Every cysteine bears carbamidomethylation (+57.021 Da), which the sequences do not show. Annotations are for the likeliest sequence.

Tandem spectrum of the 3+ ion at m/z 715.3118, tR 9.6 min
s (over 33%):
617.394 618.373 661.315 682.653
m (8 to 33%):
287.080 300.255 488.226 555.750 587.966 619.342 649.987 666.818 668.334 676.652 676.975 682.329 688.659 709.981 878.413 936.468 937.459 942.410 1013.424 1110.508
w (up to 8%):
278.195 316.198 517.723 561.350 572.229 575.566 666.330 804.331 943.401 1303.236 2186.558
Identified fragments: 287.080 = b3-H3PO4, 517.723 = b8 2+, 555.750 = y10 2+, 682.653 = p-H3PO4 3+, 804.331 = b7-H3PO4, 936.468 = b8-H3PO4, 942.410 = y8, 1013.424 = y9, 1110.508 = y10
Interpretation: CGS[Phospho]PR[Label:13C(6)]EEK[Label:2H(4)]PAGEEAEM[Oxidation]EK[Label:2H(4)] (confidence 90%)
Elemental formula: C75[13C]6H125[2H]8N24O37PS2; Error: -0.5 ppm; Share of listed intensity explained: 35%; Bond coverage: 3 of 17; Source protein: CapZ-interacting protein (RCSD1, Q6JBY9); Species: Homo sapiens; Observed mass: 2142.914 Da

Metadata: Sample source (organism): Homo sapiens. Sample conditions: strain: Jurkat (CD22BBz CAR clone) co-incubated with NALM6; material: cells; time: 15 min co-incubation; extract: phosphopeptides (TiO2 and Fe-NTA enrichment); fraction: high pH fraction 5. The proteins had been digested by trypsin. Instrument: Q Exactive HF-X (fragmentation by HCD).